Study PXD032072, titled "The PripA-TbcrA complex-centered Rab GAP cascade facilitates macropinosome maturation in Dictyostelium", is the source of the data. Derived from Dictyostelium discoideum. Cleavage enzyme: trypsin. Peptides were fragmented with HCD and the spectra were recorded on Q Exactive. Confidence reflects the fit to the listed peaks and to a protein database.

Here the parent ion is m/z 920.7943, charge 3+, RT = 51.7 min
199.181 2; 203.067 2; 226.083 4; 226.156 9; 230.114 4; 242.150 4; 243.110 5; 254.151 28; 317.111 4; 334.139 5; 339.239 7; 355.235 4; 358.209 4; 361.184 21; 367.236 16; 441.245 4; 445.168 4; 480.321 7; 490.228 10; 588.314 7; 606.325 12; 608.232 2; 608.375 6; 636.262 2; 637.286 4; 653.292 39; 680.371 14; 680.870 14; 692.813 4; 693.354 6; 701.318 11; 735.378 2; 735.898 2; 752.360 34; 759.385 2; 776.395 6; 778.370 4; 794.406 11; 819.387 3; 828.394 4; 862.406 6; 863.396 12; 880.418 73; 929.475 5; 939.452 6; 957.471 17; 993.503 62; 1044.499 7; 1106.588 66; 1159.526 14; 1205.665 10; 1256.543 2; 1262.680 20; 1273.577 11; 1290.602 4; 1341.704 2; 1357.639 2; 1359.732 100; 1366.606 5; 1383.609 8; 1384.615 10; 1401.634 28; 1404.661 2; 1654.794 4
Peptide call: KTQTFSTYSDNQPGVLIQVYEGER - very high, 99%
Molecular formula: C121H186N32O42 | Calculated monoisotopic mass: 2759.3402 Da | Backbone bonds with an ion: 18 of 23 | Protein's organism: Dictyostelium discoideum | Residues whose order the peaks leave open: K1-Q3, T4-F5, G22-R24
Matched peaks:
199.181 2 none; 203.067 2 SD internal; 226.083 4 none; 226.156 9 none; 230.114 4 TQ internal; 242.150 4 IQ internal; 243.110 5 NQ internal; 254.151 28 PGV internal; 317.111 4 SDN internal; 334.139 5 none; 339.239 7 none; 355.235 4 LIQ internal; 358.209 4 b3; 361.184 21 y3; 367.236 16 PGVL internal; 441.245 4 b4-H2O; 445.168 4 SDNQ internal; 480.321 7 PGVLI internal; 490.228 10 y4; 588.314 7 b5-H2O; 606.325 12 b5; 608.232 2 none; 608.375 6 PGVLIQ internal; 636.262 2 y5-NH3; 637.286 4 b11 2+; 653.292 39 y5; 680.371 14 y12 2+; 680.870 14 y12 2+ iso1; 692.813 4 b12-NH3 2+; 693.354 6 b6; 701.318 11 b12 2+; 735.378 2 none; 735.898 2 none; 752.360 34 y6; 759.385 2 none; 776.395 6 b7-H2O; 778.370 4 none; 794.406 11 b7; 819.387 3 b15-NH3 2+; 828.394 4 none; 862.406 6 y7-H2O; 863.396 12 y7-NH3; 880.418 73 y7; 929.475 5 a8; 939.452 6 b8-H2O; 957.471 17 b8; 993.503 62 y8; 1044.499 7 b9; 1106.588 66 y9; 1159.526 14 b10; 1205.665 10 y10; 1256.543 2 b11-NH3; 1262.680 20 y11; 1273.577 11 b11; 1290.602 4 none; 1341.704 2 none; 1357.639 2 none; 1359.732 100 y12; 1366.606 5 none; 1383.609 8 b12-H2O; 1384.615 10 b12-NH3; 1401.634 28 b12; 1404.661 2 none; 1654.794 4 b15